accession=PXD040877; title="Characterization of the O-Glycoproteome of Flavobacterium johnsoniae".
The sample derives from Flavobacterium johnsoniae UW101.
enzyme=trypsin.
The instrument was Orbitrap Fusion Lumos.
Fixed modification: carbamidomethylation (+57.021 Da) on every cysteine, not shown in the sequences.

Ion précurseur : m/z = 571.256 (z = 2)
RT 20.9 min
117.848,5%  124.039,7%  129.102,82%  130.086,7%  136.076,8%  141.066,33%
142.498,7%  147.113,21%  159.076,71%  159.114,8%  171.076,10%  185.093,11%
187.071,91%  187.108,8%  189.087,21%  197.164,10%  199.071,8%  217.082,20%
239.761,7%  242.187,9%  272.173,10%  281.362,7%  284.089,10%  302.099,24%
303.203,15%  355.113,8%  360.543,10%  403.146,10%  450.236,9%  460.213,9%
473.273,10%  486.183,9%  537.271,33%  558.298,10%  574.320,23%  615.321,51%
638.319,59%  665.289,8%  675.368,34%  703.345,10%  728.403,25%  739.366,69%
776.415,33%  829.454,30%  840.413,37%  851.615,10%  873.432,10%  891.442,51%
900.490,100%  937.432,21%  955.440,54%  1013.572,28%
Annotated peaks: 129.102 [y1-H2O]; 130.086 [y1-NH3]; 147.113 [y1]; 159.076 [a2]; 171.076 [internal-TS-H2O]; 187.071 [b2]; 189.087 [internal-TS]; 199.071 [internal-DT-H2O]; 217.082 [internal-DT]; 284.089 [b3-H2O]; 302.099 [b3]; 303.203 [y3]; 403.146 [b4]; 450.236 [y4]; 473.273 [y5-CH4SO]; 486.183 [b5-H2O]; 537.271 [y5]; 574.320 [y6-CH4SO]; 638.319 [y6]; 675.368 [y7-CH4SO]; 739.366 [y7]; 776.415 [y8-CH4SO]; 840.413 [y8]; 891.442 [y9-CH4SO]; 937.432 [y9-H2O]; 955.440 [y9]
Shortlist: {"GEDTTTSM(ox)GVK": "99%"}
Elemental formula: C44H76N12O21S
Calculated monoisotopic mass: 1140.4969 Da
Bonds covered: 8 of 10
Species: Flavobacterium johnsoniae
Order not fixed by the main ion series: G1-E2, G9-V10